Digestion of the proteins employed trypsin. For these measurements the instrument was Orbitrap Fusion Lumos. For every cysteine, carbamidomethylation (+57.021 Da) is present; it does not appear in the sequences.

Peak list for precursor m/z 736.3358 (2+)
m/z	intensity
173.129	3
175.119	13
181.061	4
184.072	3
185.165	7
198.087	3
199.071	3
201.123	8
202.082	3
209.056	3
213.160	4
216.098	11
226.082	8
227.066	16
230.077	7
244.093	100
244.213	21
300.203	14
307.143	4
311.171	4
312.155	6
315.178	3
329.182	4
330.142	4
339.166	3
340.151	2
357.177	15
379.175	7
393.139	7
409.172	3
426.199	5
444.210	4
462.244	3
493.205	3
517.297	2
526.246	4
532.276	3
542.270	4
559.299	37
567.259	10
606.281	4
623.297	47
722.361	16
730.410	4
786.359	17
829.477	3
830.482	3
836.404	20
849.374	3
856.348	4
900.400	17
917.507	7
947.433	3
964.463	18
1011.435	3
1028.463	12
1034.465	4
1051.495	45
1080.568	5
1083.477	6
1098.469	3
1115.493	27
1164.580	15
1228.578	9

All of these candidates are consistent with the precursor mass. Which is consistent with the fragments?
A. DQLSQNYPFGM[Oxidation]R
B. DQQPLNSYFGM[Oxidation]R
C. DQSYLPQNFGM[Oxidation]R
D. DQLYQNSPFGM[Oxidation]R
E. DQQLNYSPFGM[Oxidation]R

A; DQLSQNYPFGM[Oxidation]R.

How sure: 99%
Assignments: 244.093: b2, 623.297: y5, 1051.495: y9-CH4SO, 559.299: y5-CH4SO, 1115.493: y9, 836.404: y7-CH4SO, 964.463: y8-CH4SO, 900.400: y7, 786.359: y6, 227.066: b2-NH3, 722.361: y6-CH4SO, 1164.580: y10-CH4SO, 357.177: b3, 175.119: y1, 1028.463: y8, 216.098: a2, 1228.578: y10, 226.082: b2-H2O, 201.123: internal LS, 379.175: y3, 426.199: b4-H2O, 444.210: b4, 330.142: internal SQN, 526.246: y4, 329.182: a3, 315.178: y3-CH4SO, 462.244: y4-CH4SO, 849.374: b7, 1098.469: y9-NH3, 173.129: internal LS-CO, 339.166: b3-H2O, 493.205: internal SQNY, 1011.435: y8-NH3, 340.151: b3-NH3